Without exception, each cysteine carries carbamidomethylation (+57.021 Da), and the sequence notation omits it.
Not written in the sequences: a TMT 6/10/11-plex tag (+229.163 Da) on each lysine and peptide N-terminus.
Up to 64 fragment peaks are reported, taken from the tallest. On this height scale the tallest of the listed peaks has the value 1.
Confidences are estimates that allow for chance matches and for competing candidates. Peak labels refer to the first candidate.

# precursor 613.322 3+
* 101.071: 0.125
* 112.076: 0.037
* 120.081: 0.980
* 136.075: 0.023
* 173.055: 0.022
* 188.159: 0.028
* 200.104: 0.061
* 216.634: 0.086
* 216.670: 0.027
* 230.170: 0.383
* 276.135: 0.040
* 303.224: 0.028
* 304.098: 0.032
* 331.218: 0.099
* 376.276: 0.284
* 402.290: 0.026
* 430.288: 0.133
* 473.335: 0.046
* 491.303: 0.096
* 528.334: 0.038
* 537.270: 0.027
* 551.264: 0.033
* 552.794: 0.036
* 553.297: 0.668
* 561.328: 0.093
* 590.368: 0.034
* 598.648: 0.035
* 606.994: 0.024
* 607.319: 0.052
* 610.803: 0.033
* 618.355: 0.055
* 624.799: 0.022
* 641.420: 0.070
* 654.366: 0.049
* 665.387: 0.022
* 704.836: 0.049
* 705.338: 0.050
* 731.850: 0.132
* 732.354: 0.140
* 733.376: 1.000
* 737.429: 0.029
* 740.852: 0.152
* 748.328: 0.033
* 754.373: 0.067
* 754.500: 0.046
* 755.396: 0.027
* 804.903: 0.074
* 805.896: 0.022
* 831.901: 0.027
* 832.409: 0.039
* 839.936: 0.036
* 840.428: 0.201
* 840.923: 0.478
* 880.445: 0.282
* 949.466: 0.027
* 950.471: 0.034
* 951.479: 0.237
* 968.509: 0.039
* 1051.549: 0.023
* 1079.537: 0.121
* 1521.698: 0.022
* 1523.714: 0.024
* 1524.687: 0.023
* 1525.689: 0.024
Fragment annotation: none
ID: unidentified

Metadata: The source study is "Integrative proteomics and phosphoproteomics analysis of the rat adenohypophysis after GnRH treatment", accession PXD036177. Organism(s): Rattus norvegicus. Sample conditions: material: adenohypophysis; multiplexed conditions: negative control and GnRH (gonadorelin) treated. For digestion, trypsin was used. Acquisition: HCD on Q Exactive HF.